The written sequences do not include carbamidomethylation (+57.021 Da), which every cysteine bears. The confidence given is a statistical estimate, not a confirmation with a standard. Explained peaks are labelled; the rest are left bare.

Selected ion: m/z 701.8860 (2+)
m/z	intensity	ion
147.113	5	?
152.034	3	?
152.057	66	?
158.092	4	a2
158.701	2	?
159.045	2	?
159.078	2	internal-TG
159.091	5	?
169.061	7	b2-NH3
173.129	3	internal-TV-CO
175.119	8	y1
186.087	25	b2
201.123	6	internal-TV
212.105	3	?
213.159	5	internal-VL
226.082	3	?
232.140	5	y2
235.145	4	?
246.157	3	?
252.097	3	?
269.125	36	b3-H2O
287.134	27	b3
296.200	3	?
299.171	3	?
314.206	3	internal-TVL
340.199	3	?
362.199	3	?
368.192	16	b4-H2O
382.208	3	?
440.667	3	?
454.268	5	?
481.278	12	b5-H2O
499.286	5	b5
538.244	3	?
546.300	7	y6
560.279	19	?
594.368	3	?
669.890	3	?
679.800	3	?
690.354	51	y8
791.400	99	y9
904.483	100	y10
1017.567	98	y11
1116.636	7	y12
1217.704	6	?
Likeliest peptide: GQTVLITGSGSGLGR
P(correct): 99%
PTMs: none
Formula: C58H103N19O21
Calculated mass: 1401.7576 Da
Precursor error: -0.1 ppm
Matched intensity: 77%
Backbone bonds with an ion: 9 of 14
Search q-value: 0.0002
Protein: Protein dhs-3 (dhs-3, A5JYX5)
Species: Caenorhabditis elegans

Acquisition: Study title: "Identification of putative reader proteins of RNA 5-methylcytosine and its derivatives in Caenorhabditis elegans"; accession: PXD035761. Source organism: Caenorhabditis elegans. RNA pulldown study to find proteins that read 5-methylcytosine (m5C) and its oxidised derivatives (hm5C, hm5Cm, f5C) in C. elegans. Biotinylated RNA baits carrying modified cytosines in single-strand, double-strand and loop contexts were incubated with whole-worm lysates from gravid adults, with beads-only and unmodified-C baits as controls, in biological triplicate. Digestion enzyme: trypsin. These spectra were measured on Q Exactive. Multiply charged fragments may be listed at their singly charged m/z, since the data were charge-deconvoluted.